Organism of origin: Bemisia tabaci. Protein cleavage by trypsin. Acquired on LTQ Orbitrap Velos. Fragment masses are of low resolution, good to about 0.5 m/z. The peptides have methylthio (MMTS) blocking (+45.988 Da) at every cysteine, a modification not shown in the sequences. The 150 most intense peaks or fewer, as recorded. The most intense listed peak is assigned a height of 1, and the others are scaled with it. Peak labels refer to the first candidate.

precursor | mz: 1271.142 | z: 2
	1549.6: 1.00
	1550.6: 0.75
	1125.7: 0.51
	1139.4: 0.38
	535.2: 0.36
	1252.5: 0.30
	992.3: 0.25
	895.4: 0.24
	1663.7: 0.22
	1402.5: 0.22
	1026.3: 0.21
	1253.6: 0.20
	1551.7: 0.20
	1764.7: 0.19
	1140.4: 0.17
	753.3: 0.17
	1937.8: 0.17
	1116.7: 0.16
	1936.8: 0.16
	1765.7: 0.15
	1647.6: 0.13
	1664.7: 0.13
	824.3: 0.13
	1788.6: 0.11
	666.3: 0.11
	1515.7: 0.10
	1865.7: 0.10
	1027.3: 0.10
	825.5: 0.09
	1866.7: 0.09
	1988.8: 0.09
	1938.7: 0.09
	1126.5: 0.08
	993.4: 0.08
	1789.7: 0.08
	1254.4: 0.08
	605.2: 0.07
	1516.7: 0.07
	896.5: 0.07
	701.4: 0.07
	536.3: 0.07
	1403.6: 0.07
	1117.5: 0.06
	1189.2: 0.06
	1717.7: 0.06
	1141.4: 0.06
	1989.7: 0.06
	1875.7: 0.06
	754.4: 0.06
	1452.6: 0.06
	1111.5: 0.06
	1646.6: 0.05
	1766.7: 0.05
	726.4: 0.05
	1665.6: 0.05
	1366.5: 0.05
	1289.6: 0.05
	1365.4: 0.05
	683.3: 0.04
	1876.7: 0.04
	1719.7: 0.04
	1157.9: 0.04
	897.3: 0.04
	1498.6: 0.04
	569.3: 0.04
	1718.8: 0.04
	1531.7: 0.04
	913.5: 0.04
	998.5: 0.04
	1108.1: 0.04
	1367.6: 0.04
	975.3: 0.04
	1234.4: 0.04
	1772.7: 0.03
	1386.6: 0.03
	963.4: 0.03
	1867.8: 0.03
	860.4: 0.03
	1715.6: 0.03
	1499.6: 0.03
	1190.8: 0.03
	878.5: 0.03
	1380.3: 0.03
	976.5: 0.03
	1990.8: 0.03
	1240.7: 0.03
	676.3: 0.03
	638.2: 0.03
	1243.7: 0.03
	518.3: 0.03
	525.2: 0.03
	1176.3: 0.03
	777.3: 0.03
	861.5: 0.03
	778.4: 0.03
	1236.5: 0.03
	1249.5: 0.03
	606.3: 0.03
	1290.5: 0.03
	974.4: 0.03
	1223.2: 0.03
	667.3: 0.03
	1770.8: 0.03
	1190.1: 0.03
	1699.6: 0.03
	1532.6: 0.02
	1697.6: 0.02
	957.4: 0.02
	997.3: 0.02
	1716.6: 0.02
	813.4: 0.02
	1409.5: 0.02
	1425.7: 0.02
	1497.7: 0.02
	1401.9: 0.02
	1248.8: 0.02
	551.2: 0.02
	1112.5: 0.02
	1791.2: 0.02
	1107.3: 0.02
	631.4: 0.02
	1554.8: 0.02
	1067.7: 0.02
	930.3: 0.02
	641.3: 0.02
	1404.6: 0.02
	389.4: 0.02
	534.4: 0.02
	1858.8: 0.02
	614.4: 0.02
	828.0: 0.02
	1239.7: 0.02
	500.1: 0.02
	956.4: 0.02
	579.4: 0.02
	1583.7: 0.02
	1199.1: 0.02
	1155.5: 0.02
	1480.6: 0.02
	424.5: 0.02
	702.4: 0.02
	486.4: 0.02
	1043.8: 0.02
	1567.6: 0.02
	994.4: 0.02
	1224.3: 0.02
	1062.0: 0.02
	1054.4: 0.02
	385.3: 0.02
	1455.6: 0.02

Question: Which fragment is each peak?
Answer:
mz,ion
535.2,y4
536.3,y4+i
605.2,b5
606.3,b5+i
666.3,y5
667.3,y5+i
676.3,b6
753.3,y6
754.4,y6+i
777.3,b7
824.3,y7
860.4,b8-18
895.4,y8
896.5,y8+i
974.4,b9-18
975.3,b9-17
992.3,b9
993.4,b9+i
1026.3,y9
1027.3,y9+i
1116.7,b21^2 or y21-18^2
1125.7,y21^2
1139.4,y10
1140.4,y10+i
1176.3,b11
1234.4,y11-18
1252.5,y11
1253.6,y11+i
1289.6,b12
1290.5,b12+i
1365.4,y12
1366.5,y12+i
1402.5,b13
1403.6,b13+i
1452.6,y13
1497.7,b14-18
1498.6,b14-17
1499.6,b14-17+i
1515.7,b14
1516.7,b14+i
1531.7,y14-18
1549.6,y14
1550.6,y14+i
1663.7,y15
1664.7,y15+i
1699.6,b16-18
1717.7,b16
1718.8,b16+i
1764.7,y16
1765.7,y16+i
1770.8,b17-18
1788.6,b17
1789.7,b17+i
1858.8,b18-17
1865.7,y17
1866.7,y17+i
1875.7,b18
1876.7,b18+i
1936.8,y18
1937.8,y18+i
1988.8,b19-18

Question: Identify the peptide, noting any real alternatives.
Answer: YKPTDATTNPSLILMAASMPQYK
Confidence: confident, 99%

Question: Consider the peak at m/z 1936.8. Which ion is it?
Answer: That's y18 at m/z 1936.8, in other words the last 18 residues (ATTNPSLILMAASMPQYK), charge 1+.